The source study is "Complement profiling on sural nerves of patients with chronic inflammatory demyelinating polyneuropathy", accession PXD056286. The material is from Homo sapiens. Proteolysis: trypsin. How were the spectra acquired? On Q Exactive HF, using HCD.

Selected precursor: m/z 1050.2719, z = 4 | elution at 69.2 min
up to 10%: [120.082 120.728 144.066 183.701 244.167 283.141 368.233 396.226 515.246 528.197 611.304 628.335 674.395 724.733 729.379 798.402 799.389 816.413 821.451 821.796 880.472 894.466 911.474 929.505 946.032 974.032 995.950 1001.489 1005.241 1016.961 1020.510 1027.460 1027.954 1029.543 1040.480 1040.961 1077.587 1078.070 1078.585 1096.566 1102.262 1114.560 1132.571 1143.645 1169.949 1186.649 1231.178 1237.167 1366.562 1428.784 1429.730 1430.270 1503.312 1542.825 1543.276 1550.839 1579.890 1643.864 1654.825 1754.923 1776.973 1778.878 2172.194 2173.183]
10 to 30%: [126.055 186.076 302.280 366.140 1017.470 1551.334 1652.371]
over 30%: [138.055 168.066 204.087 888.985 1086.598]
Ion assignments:
- y6, 674.395
- y16, 1776.973
- y16^2, 888.985
- y18^2, 974.032
- y20, 2172.194
- y20^2, 1086.598
- y20^3, 724.733
- y22^2, 1186.649
- y23^2, 1237.167
- b5, 515.246
- b6, 628.335
- b7, 729.379
- b8, 816.413
- b9, 929.505
- y16-NH3^2, 880.472
- y19-NH3^2, 1029.543
- y20-H2O^2, 1077.587
- y20-NH3^2, 1078.070
- b6-NH3, 611.304
- b8-H2O, 798.402
- b8-NH3, 799.389
- b9-H2O, 911.474
- oxonium HexNAc fragment, 138.055
- oxonium HexNAc fragment, 144.066
- oxonium HexNAc-2H2O, 168.066
- oxonium HexNAc-H2O, 186.076
- oxonium HexNAc, 204.087
- oxonium HexHexNAc, 366.140
- oxonium Hex2HexNAc, 528.197
- Y0^2, 1550.839
- Y1^2, 1652.371
- int PQG, 283.141
- int IPQG, 396.226
- Y0^2+i, 1551.334
- y20+i, 2173.183
Top hit: IADTN[Glycan:HexNAc3Hex3]ITSIPQGLPPSLTELHLDGNKISR via the M+2 peak
Match probability: 90%
Modified residues: an N-glycan of composition HexNAc3Hex3 on N5 | Chemical formula: C177H295N41O75 | Order not fixed by the main ion series: I1-N5, P10-Q11, G12-L13, P14-D23, G24-R29